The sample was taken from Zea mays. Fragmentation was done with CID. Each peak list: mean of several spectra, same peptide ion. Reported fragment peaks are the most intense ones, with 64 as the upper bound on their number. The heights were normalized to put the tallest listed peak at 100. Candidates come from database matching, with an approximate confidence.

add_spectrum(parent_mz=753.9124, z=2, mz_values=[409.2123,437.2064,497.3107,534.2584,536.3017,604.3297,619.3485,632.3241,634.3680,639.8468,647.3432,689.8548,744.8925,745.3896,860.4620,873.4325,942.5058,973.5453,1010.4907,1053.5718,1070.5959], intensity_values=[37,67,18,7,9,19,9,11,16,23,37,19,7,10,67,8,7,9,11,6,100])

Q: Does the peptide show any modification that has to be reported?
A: No, none.

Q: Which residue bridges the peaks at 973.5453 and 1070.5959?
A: The step is 97.0506; proline (P) has residue mass 97.0528 and matches it.

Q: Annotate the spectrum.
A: [(497.3107, "y4"), (634.3680, "y5"), (860.4620, "y7"), (973.5453, "y8"), (1070.5959, "y9"), (604.3297, "y10(2+)"), (639.8468, "y11(2+)"), (437.2064, "b4"), (534.2584, "b5"), (647.3432, "b6"), (873.4325, "b8"), (1010.4907, "b9"), (632.3241, "b11(2+)"), (1053.5718, "y9-NH3"), (409.2123, "a4"), (619.3485, "a6"), (744.8925, "parent-H2O(2+)"), (745.3896, "parent-NH3(2+)")]

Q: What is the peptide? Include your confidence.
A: VEAHPIPEHPRPK (firm, 99%)

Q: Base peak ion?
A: mz=1070.5959; ion=y9; description=the last 9 residues (PIPEHPRPK), charge 1+

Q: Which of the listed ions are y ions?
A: y4, y5, y7, y8, y9, y10 and y11.

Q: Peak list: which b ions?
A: b4, b5, b6, b8, b9 and b11.